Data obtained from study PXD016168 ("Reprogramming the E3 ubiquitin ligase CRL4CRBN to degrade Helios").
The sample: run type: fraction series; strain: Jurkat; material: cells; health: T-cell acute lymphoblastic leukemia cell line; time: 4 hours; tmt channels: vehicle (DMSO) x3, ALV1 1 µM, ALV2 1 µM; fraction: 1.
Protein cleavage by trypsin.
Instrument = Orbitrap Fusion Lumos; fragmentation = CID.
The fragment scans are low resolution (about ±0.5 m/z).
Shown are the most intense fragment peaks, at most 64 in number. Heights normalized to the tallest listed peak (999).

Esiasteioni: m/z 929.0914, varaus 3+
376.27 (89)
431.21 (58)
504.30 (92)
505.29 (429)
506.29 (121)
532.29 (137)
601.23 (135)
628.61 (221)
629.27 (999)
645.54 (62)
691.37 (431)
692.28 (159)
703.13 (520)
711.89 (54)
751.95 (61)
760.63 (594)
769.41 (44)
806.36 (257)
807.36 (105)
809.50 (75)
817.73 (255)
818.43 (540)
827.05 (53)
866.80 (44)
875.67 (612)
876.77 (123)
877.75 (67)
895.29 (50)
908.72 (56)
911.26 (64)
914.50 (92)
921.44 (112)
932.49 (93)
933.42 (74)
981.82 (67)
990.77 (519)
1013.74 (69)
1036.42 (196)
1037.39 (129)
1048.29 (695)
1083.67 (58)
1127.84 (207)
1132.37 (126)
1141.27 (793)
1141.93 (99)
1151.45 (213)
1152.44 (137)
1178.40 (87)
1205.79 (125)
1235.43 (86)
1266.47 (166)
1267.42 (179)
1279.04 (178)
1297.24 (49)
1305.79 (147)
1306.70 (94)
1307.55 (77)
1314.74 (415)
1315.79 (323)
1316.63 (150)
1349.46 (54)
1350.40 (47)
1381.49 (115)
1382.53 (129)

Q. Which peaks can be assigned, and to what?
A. 376.27 -> y1, 431.21 -> b2, 504.30 -> a3, 505.29 -> y2, 506.29 -> y2 isotope, 532.29 -> b3, 629.27 -> b4, 645.54 -> b8++, 691.37 -> y4, 692.28 -> y4 isotope, 703.13 -> b9++, 760.63 -> b10++, 806.36 -> y5, 807.36 -> y5 isotope, 817.73 -> b11++ or y18-H2O+++, 875.67 -> b12++, 921.44 -> y6, 932.49 -> b7, 990.77 -> b14++, 1013.74 -> y14++, 1036.42 -> y7, 1037.39 -> y7 isotope, 1048.29 -> b15++, 1083.67 -> b16++, 1127.84 -> y16++, 1141.27 -> b17++, 1151.45 -> y8, 1152.44 -> y8 isotope, 1178.40 -> y17++, 1205.79 -> b18++, 1235.43 -> y18++, 1266.47 -> y9, 1381.49 -> y10

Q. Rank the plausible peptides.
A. [TMT6plex]-SNTPMGDK[TMT6plex]DDDDDDDADEK[TMT6plex]
Probability correct: 99%

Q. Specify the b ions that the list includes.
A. b2, b3, b4, b7, b8, b9, b10, b12, b14, b15, b16, b17 and b18.

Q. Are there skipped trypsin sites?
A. 1 (after K8).

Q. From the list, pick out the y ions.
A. y1, y2, y4, y5, y6, y7, y8, y9, y10, y14, y16, y17 and y18.

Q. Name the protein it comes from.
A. E3 ubiquitin-protein ligase UBR4 (UBR4, Q5T4S7), residues 2722 to 2740.